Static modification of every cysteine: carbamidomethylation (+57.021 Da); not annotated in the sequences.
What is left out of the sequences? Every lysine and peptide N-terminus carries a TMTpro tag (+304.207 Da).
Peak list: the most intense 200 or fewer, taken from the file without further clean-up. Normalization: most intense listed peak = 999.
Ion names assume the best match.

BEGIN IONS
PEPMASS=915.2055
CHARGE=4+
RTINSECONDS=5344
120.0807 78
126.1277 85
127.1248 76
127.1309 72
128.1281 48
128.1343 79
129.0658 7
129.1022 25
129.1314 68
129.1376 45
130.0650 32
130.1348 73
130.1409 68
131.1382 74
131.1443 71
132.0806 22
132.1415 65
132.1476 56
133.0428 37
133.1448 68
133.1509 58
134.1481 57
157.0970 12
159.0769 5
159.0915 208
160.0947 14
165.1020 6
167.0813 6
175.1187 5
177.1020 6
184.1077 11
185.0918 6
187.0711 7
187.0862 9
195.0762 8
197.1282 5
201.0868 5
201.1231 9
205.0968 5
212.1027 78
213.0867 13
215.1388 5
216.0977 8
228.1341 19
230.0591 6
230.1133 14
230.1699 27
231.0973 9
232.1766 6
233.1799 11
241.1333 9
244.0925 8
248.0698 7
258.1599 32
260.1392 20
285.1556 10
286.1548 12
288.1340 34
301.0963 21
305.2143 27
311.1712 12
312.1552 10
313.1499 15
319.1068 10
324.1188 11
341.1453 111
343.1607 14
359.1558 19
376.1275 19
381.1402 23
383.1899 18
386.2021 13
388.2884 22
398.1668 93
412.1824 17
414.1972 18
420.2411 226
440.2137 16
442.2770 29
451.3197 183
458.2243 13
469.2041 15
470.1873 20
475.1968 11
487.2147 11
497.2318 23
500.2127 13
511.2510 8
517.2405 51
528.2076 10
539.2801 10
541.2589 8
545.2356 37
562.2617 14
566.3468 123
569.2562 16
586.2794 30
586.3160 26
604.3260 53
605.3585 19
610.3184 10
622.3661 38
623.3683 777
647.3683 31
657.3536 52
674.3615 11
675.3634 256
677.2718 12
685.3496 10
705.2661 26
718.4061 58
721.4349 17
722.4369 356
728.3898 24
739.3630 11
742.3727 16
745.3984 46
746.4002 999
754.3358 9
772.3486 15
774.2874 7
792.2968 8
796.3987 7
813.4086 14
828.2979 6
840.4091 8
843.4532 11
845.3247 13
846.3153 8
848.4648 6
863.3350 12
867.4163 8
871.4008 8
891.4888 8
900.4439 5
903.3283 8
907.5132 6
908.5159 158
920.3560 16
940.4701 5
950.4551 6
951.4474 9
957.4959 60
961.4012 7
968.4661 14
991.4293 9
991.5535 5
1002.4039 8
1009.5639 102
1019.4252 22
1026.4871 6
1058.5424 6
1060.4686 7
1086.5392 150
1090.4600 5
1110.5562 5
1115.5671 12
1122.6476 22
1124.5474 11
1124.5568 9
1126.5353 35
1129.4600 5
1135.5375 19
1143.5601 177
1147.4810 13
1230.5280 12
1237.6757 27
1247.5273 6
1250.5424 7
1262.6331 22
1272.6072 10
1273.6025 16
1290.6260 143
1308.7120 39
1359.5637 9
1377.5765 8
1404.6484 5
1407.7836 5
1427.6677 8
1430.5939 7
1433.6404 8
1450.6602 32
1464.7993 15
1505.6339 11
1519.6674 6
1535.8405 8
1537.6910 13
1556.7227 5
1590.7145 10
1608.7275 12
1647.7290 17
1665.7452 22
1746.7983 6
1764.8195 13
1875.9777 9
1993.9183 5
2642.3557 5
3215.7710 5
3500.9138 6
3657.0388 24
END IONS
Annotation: 451.3197 is y1; 566.3468 is y2; 623.3683 is y3; 722.4369 is y4; 908.5159 is y5; 1009.5639 is y6; 1122.6476 is y7; 1237.6757 is y8; 1308.7120 is y9; 1407.7836 is y10; 1464.7993 is y11; 1535.8405 is y12; 420.2411 is b1; 604.3260 is b3; 675.3634 is b4; 746.4002 is b5; 843.4532 is b6; 957.4959 is b7; 1086.5392 is b8; 1143.5601 is b9; 1290.6260 is b10; 1450.6602 is b11; 1537.6910 is b12; 1608.7275 is b13; 1665.7452 is b14; 1764.8195 is b15; 1993.9183 is b17; 605.3585 is y3-H2O; 891.4888 is y5-NH3; 991.5535 is y6-H2O; 1875.9777 is y15-H2O; 586.3160 is b3-H2O; 657.3536 is b4-H2O; 728.3898 is b5-H2O; 940.4701 is b7-NH3; 1126.5353 is b9-NH3; 1272.6072 is b10-H2O; 1273.6025 is b10-NH3; 1433.6404 is b11-NH3; 1519.6674 is b12-H2O; 1590.7145 is b13-H2O; 1647.7290 is b14-H2O; 1746.7983 is b15-H2O; 647.3683 is a4; 718.4061 is a5; 1058.5424 is a8; 1115.5671 is a9; 1262.6331 is a10; 129.0658 is int(AG); 129.1022 is int(GV-CO); 157.0970 is int(GV); 159.0769 is int(SA); 167.0813 is int(PS-H2O); 177.1020 is int(GF-CO); 184.1077 is int(PN-CO); 185.0918 is int(PS); 187.0711 is int(EG); 197.1282 is int(LT-H2O); 201.0868 is int(EA); 205.0968 is int(GF); 212.1027 is int(PN); 213.0867 is int(TE-H2O); 215.1388 is int(LT); 216.0977 is int(SAG); 228.1341 is int(VQ); 230.0591 is int(CS-H2O); 230.1133 is int(QT); 231.0973 is int(TE); 244.0925 is int(NE); 248.0698 is int(CS); 258.1599 is int(WV-CO); 260.1392 is int(TW-CO); 285.1556 is int(GVQ); 286.1548 is int(WV); 288.1340 is int(TW); 301.0963 is int(CSA-H2O); 319.1068 is int(CSA); 341.1453 is int(PNE); 343.1607 is int(GVAD); 359.1558 is int(QTE); 376.1275 is int(CSAG); 386.2021 is int(GVQT); 398.1668 is int(PNEG); 412.1824 is int(APNE); 458.2243 is int(VQTE); 545.2356 is int(PNEGF); 705.2661 is int(PNEGFC); 120.0807 is imm. F; 133.0428 is imm. C(cam); 159.0915 is imm. W; 305.2143 is tag ion; 126.1277 is reporter ion; 127.1248 is reporter ion; 127.1309 is reporter ion; 128.1281 is reporter ion; 128.1343 is reporter ion; 129.1314 is reporter ion; 129.1376 is reporter ion; 130.1348 is reporter ion; 130.1409 is reporter ion; 131.1382 is reporter ion; 131.1443 is reporter ion; 132.1415 is reporter ion; 132.1476 is reporter ion; 133.1448 is reporter ion; 133.1509 is reporter ion; 134.1481 is reporter ion; 160.0947 is imm. W isotope
Sequence: DPSAAPNEGFCSAGVQTEAGVADLTWVGDK
Match probability: 0.99
Modifications: only the fixed ones
Calculated monoisotopic mass: 3656.7914 Da
Matched intensity: 85%
Bonds covered: 27 of 29
Precursor neutral mass: 3656.793 Da

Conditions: Sample from Rattus norvegicus. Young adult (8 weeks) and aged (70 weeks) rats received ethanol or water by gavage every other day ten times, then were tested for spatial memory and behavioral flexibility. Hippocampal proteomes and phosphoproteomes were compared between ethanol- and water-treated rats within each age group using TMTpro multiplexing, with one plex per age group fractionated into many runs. Sample details: material: hippocampus; time: young adult (8 weeks old at start); tmt mix: ethanol gavage and water gavage rats; fraction: 17. Digestion of the proteins employed trypsin. The peptides were measured on Q Exactive HF.